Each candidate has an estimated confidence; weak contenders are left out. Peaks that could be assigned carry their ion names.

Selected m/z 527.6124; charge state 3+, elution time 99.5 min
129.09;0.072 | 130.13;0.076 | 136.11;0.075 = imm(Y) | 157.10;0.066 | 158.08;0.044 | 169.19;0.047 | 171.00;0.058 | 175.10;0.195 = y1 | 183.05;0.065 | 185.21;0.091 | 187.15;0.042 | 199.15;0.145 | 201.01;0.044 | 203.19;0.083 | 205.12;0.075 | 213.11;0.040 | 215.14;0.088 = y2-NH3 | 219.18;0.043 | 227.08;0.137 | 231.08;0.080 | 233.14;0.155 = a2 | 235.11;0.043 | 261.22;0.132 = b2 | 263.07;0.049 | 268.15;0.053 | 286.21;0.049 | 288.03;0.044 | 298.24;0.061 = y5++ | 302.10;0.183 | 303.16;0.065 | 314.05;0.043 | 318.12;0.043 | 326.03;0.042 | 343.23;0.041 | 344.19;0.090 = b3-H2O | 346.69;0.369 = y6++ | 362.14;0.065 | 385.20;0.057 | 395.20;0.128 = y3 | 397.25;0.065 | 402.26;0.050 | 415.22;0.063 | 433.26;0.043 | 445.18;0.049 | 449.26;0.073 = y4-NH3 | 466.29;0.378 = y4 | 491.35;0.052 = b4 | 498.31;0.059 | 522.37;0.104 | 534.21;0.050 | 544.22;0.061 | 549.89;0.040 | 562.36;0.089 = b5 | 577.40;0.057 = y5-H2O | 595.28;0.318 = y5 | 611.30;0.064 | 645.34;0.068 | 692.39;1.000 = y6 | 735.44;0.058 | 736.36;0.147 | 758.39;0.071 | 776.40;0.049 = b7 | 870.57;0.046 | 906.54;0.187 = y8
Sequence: FITEALTLPEAYGR
Match confidence: confident
Share of listed intensity explained: 54% | Backbone bonds with an ion: 10 of 13 | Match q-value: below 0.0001 | Protein match: NmrA-like domain-containing protein (AB1Y20_003022, A0AB34JDD6) | Species: Prymnesium parvum

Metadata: Sampled organism(s): Prymnesium parvum. The proteins had been digested by trypsin. Mass spectrometer: Orbitrap Fusion. Fragmentation method: HCD. Expect fragment mass errors of up to 0.5 m/z.